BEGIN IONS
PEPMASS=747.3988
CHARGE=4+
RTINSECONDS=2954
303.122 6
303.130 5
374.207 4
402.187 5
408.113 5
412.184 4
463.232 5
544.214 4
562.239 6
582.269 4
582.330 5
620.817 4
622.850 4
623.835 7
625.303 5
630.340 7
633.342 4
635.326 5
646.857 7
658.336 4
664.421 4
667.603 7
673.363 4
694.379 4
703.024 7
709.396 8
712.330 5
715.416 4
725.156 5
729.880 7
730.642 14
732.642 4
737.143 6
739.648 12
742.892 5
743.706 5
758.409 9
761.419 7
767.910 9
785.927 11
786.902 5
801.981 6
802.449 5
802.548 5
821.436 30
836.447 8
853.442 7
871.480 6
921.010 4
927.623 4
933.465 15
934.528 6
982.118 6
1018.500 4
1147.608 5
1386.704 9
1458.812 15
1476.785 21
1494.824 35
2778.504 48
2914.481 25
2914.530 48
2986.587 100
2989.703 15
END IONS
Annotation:
761.419 y6
933.465 y8 +GD
1147.608 y10 +TL
623.835 y11^2 +V
673.363 y12^2 +V
758.409 y21^3
2778.504 y26
1386.704 b13
785.927 b15^2 +AL
821.436 b16^2 +A
620.817 b12-H2O^2
742.892 parent-H2O^4
2986.587 parent
Assignment: AHGSTLFTRGETQALAVVTLGDKQMAQR [0.90]
PTMs: none; Formula: C127H212N40O41S; Matched intensity: 38%; Bonds covered: 9 of 27; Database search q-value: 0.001; Observed mass: 2985.566 Da

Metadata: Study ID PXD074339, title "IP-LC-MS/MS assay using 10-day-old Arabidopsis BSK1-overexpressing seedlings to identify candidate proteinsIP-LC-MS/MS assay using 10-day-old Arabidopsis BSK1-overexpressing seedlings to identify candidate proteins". Sample source (organism): Arabidopsis thaliana. Sample conditions: material: seedlings; time: 10 days; extract: anti-GFP immunoprecipitation. Protein digestion was performed with trypsin. Instrument: timsTOF Pro; fragmentation: CID.